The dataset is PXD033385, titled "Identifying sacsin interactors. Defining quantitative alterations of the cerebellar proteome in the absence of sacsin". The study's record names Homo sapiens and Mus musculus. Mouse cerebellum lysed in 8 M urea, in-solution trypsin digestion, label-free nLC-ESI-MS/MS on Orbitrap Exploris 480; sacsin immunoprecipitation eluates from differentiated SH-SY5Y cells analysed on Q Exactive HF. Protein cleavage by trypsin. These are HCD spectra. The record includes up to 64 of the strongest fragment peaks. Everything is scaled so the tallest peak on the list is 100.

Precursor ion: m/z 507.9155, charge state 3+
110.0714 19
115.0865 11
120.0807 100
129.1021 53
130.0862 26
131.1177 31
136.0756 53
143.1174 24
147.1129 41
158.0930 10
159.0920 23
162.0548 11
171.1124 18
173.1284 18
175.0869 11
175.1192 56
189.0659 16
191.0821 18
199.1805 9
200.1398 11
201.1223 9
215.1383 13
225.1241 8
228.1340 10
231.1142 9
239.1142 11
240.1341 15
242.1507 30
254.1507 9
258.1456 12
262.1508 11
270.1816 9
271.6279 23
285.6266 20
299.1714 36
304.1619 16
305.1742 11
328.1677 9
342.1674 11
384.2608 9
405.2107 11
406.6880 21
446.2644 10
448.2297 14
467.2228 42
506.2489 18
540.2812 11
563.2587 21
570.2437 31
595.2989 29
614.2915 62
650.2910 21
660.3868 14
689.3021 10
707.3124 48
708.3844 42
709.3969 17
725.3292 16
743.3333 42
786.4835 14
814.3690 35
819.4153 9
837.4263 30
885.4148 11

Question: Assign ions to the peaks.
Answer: y1 at 175.1192; y2 at 304.1619; y3 at 467.2228; y4 at 614.2915; y5 at 743.3333; y6 at 814.3690; y7 at 885.4148; b4 at 540.2812; y1-NH3 at 158.0930; y5-H2O at 725.3292; internal PAA at 240.1341; imm. F at 120.0807; imm. Y at 136.0756

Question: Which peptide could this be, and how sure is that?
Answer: YKFTPAAEFYER, confident, 99%

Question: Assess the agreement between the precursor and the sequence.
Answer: -3.5 ppm, based on a calculated m/z of 507.9173.